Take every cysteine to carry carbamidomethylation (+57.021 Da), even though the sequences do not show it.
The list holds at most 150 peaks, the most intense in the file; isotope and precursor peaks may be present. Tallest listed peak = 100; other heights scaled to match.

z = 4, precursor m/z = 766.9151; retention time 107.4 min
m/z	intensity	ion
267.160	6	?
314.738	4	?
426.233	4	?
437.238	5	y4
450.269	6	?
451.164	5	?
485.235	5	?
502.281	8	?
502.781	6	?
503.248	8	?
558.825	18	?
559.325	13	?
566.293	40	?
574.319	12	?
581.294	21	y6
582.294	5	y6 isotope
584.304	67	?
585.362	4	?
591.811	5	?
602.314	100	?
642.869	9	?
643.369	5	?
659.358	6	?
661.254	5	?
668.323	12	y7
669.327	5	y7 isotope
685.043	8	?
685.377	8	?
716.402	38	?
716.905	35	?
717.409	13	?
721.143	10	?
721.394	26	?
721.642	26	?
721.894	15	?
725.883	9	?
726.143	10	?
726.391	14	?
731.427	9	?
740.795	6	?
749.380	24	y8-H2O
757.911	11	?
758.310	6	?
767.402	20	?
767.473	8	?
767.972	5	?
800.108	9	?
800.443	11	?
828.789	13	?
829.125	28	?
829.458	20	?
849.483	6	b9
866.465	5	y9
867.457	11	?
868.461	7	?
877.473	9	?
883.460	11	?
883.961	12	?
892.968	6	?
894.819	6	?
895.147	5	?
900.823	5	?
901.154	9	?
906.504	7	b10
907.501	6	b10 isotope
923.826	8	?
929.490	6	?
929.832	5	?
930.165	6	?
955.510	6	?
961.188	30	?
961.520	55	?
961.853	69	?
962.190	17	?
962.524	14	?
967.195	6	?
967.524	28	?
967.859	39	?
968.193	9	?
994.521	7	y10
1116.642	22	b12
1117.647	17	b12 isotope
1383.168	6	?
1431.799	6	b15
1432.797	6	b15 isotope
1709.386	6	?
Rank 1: APVPVSANLGPLPAFPSPASSIQVVSGSASIF
Confidence: fairly confident, 90%
Modifications: none | Monoisotopic mass: 3063.6281 Da | Precursor mass error: +1.0 ppm | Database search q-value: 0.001 | Taxon: Chlamydomonas reinhardtii | Residues the ladder does not order: A1-L9, P11-L12, P13-F15, P16-I22, G27-S28, A29-F32

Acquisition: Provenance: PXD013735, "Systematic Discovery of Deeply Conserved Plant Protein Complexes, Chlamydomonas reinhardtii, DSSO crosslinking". Sample organism: Chlamydomonas reinhardtii. Digested with chymotrypsin. Tandem mass spectra were obtained on Orbitrap Fusion Lumos by means of CID fragmentation.